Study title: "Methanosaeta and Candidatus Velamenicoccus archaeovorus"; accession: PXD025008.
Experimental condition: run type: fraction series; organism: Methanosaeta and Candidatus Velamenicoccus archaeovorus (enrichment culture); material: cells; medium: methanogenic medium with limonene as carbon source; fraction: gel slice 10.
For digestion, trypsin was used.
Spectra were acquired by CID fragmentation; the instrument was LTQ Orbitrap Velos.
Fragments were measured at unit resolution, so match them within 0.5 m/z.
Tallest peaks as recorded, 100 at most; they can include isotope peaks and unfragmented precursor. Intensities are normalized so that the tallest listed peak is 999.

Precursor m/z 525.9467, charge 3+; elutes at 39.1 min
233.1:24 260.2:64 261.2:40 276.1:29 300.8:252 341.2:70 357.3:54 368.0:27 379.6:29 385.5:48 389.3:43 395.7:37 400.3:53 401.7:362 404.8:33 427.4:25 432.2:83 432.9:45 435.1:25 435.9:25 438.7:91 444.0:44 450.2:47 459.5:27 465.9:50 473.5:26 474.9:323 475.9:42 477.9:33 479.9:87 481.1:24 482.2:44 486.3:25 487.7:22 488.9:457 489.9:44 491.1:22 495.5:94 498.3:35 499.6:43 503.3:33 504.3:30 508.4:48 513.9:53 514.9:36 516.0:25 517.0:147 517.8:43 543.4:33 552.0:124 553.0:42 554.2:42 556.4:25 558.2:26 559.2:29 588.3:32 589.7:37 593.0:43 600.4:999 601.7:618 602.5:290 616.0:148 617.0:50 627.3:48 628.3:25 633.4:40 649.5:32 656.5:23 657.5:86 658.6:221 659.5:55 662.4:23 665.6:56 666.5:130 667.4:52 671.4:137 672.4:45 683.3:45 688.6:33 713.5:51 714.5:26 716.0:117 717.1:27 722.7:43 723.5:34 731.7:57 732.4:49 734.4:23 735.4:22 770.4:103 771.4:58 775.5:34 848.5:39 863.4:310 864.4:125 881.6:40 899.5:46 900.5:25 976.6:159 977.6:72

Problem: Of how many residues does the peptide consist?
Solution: 13 residues in total.

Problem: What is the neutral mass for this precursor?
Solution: The m/z less the proton mass (1.00728), all multiplied by 3, is 1574.818 Da.

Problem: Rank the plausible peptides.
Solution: LFKSEEEIPQDLK (confidence 99%)

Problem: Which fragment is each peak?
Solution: y2 = 260.2; y4 = 503.3; y5 = 600.4; y5²⁺ = 300.8; y6 = 713.5; y11²⁺ = 658.6; b3 = 389.3; b6 = 734.4; b7 = 863.4; b7²⁺ = 432.2; b8 = 976.6; b8²⁺ = 488.9; b10²⁺ = 601.7; b8-H2O²⁺ = 479.9; y6 13C = 714.5; b7 13C = 864.4; b8 13C = 977.6

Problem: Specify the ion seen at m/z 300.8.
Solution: That's y5²⁺ at m/z 300.8, in other words the last 5 residues (PQDLK), charge 2+.

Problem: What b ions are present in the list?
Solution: b3, b6, b7, b8 and b10.

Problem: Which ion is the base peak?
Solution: That's y5 at m/z 600.4, in other words the last 5 residues (PQDLK), charge 1+.